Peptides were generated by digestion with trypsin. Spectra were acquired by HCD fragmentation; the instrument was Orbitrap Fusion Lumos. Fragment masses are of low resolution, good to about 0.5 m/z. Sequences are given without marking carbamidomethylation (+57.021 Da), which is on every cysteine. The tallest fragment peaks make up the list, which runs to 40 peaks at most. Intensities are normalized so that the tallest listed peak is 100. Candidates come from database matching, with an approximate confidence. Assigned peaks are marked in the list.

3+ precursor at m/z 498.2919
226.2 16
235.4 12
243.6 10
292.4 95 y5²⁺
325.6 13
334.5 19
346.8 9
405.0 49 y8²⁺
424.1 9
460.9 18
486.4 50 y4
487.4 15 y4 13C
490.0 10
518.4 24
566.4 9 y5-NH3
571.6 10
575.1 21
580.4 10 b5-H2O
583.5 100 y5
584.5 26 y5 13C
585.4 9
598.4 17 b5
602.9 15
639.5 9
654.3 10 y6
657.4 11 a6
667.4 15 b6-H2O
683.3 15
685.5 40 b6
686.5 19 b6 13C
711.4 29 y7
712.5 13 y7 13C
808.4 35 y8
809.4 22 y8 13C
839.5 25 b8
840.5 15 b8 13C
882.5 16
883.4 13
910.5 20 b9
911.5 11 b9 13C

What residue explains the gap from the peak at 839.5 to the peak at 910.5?
The residue mass of alanine (A) is 71.0, which matches the gap of 71.0.

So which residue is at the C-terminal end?
Arginine, R.

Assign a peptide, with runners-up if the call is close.
VRIQTSPGAPPTLR (very high, 99%)

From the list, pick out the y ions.
y4, y5, y6, y7 and y8.

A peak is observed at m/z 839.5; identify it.
m/z 839.5 is labelled b8, which refers to the first 8 residues (VRIQTSPG), charge 1+.